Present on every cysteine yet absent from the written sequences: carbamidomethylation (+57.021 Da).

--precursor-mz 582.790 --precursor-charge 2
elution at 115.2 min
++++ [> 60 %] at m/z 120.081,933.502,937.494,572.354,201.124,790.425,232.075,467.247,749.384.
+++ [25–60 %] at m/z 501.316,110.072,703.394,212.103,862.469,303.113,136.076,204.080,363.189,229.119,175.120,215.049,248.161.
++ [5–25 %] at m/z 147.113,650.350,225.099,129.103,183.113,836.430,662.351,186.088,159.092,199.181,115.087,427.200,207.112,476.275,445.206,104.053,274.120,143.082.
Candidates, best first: {"ACALSWIDTK": "99%"}
Mods: only the fixed ones; Chemical formula: C51H81N13O16S; Calculated mass: 1163.5645 Da; Intensity explained: 33%; Backbone bonds with an ion: 8 of 9; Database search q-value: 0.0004; Taxon: Gallus gallus; Neutral mass: 1163.565 Da; Residues the ladder does not order: A1-C2
Peak identities:
y1-H2O: 129.103
y1: 147.113
immonium W: 159.092
a2: 204.080
b2: 232.075
y2: 248.161
b3: 303.113
y3: 363.189
y4: 476.275
y5: 662.351
y6: 749.384
y7: 862.469
y8: 933.502
Probable co-eluting peptide: EVFSMAGAVVR [z=2] - y1 175.120, b2 229.119, y5 501.316, y6 572.354, y7 703.394, y8 790.425, y9 937.494

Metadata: Recorded for this sample: organism: Gallus gallus; fraction: high-pH fraction 7. Enzymatic digestion was performed using trypsin. Instrument = Q Exactive; fragmentation = HCD.